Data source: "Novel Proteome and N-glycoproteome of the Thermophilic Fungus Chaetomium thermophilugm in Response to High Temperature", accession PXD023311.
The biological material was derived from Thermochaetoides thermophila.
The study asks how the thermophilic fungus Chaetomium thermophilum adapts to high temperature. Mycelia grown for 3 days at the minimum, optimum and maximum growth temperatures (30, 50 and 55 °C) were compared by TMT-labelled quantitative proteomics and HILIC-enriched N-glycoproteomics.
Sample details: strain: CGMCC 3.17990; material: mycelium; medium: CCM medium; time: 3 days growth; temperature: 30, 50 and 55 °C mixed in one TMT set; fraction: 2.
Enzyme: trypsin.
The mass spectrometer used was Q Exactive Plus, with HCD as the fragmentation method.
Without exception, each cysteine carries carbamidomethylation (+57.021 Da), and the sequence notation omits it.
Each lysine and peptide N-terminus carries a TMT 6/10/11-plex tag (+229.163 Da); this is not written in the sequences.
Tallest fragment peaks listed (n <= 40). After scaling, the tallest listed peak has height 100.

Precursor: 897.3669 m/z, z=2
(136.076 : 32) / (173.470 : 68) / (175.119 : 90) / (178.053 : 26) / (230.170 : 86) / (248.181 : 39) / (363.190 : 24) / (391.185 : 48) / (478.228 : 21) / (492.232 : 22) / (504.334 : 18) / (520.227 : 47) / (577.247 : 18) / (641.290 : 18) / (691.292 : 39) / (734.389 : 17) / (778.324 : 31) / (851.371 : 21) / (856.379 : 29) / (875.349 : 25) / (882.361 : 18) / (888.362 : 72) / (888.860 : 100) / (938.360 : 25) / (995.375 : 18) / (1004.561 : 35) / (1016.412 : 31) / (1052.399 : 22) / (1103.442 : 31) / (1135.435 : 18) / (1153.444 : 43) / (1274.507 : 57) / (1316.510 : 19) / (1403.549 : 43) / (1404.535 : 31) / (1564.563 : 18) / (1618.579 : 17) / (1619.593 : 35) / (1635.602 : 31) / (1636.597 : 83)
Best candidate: unidentified
Precursor neutral mass: 1792.719 Da